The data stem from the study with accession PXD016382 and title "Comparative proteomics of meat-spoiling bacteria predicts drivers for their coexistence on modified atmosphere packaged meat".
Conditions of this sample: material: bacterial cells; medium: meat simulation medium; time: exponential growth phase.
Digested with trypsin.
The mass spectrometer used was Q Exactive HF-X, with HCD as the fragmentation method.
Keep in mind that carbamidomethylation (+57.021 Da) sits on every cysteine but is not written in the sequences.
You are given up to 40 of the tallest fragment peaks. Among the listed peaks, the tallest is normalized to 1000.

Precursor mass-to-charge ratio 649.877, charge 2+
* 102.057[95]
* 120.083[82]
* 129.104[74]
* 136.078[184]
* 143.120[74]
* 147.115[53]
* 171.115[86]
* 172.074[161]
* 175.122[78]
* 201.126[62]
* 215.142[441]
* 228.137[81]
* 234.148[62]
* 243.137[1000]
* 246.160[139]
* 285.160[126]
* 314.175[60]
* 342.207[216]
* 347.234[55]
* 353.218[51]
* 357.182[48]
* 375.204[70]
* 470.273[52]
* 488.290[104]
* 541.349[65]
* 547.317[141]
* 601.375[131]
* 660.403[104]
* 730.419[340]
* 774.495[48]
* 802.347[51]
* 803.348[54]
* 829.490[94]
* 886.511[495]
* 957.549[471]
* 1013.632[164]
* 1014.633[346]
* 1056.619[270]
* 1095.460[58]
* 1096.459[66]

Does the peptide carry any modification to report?
Negative.

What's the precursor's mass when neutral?
A neutral mass of 1297.739 Da follows from (m/z − 1.00728) × 2.

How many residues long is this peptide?
12 residues.

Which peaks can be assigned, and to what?
y1 (175.122) | y2 (246.160) | y3 (375.204) | y4 (488.290) | y5 (601.375) | y6 (730.419) | y7 (829.490) | y8 (886.511) | y9 (957.549) | y10 (1056.619) | b2 (243.137) | b3 (342.207) | a2 (215.142) | int VA-28 (143.120) | int VA (171.115) | int VAG (228.137) | int IEA (314.175) | int EVAG (357.182) | imm. E (102.057)

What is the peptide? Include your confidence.
* LEVAGVEIIEAR (0.99)

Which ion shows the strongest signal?
m/z 243.137 is identified as b2, representing the first 2 residues (LE), charge 1+.

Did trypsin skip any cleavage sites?
None present.